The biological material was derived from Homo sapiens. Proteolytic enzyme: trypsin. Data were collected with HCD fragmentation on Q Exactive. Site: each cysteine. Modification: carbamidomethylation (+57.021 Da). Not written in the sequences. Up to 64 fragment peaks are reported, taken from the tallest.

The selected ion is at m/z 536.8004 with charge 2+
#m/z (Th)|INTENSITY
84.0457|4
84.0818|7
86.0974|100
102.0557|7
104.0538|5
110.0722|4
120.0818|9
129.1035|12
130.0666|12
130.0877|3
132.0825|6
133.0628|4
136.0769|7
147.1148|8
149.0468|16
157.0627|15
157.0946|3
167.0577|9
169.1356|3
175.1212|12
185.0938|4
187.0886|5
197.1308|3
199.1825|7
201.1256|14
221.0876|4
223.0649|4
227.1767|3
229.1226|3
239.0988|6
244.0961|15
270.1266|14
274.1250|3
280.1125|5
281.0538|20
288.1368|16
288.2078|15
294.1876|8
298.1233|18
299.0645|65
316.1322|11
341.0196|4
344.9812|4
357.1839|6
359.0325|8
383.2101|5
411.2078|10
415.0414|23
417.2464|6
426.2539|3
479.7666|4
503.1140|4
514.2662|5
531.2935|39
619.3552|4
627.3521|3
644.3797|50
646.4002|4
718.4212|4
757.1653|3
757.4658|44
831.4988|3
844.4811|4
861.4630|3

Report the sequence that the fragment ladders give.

Precursor record: m/z 536.8004 | charge 2+ | neutral mass 1071.586 Da.

y ions read from the C-terminal end; the starting point is water plus a proton (19.018):
y1 175.1212: +156.1034 = R
y2 288.2078: +113.0866 = L/I
y3 417.2464: +129.0386 = E
y4 531.2935: +114.0471 = N
y5 644.3797: +113.0862 = L/I
y6 757.4658: +113.0861 = L/I
How far from the last y ion to MH+? 315.13 = a mass that would fit E + W

Reading, N- to C-terminus: <gap 315.13>LLNELR (unresolved stretches are given as masses). L = Leu or Ile.

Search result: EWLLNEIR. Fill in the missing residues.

EW weighs 315.122, for the gap of 315.13.
The peptide's calculated mass is 1071.571 Da.

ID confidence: near certain, 99%
Assignments: 175.1212 (y1), 288.2078 (y2), 417.2464 (y3), 531.2935 (y4), 644.3797 (y5), 757.4658 (y6), 316.1322 (b2), 514.2662 (y4-NH3), 627.3521 (y5-NH3), 298.1233 (b2-H2O), 411.2078 (b3-H2O), 102.0557 (a1), 288.1368 (a2), 199.1825 (internal LL-CO), 227.1767 (internal LL), 244.0961 (internal NE), 357.1839 (internal LNE), 84.0457 (imm. E-H2O), 86.0974 (imm. L/I)